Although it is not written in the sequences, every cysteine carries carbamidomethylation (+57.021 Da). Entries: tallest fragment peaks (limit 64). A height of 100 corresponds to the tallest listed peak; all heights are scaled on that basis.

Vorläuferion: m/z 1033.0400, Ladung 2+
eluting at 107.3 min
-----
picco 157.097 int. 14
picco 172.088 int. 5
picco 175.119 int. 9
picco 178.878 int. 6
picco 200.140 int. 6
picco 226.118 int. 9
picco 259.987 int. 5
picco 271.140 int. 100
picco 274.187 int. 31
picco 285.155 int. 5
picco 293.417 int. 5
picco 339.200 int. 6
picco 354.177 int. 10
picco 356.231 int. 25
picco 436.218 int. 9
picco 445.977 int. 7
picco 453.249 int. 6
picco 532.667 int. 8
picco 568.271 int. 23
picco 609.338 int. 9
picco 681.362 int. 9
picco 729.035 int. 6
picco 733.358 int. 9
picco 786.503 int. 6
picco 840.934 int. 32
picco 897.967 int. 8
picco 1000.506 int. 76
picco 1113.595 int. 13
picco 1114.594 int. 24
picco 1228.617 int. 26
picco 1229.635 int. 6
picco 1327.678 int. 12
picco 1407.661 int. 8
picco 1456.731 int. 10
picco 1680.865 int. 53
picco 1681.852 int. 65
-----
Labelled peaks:
175.119	y1 +R
274.187	y2 +V
733.358	y6
1000.506	y9 +PGL
1113.595	y10 +L
1228.617	y11 +D
1327.678	y12 +V
1680.865	y16
840.934	y16++
157.097	b2 +GV
271.140	b3 +N
609.338	b7
226.118	PGA internal
339.200	LPGA internal
354.177	PGAQ internal
453.249	PGAQV internal
568.271	PGAQVD internal
1114.594	y10 13C
Peptide call: GVNLPGAQVDLPGLSEQDVR selected as M+1
Conf.: good
Formula: C88H146N26O31
Monoisotopic mass: 2063.0647 Da
Share of listed intensity explained: 70%
Cleavages seen: 11 of 19
From protein: Pyruvate kinase PKLR (PKLR, P30613)
Protein positions: 251-270
Residues the ladder does not order: G1-V2, P5-A7, P12-L14, S15-D18

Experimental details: Source species: Homo sapiens. Proteomic profiling of human erythropoiesis, with erythroid cells differentiated in culture from umbilical cord blood progenitors and sampled at seven stages of differentiation. Proteins were quantified label-free across the differentiation time course. Cleaved with trypsin. Note that fragmentation was by HCD.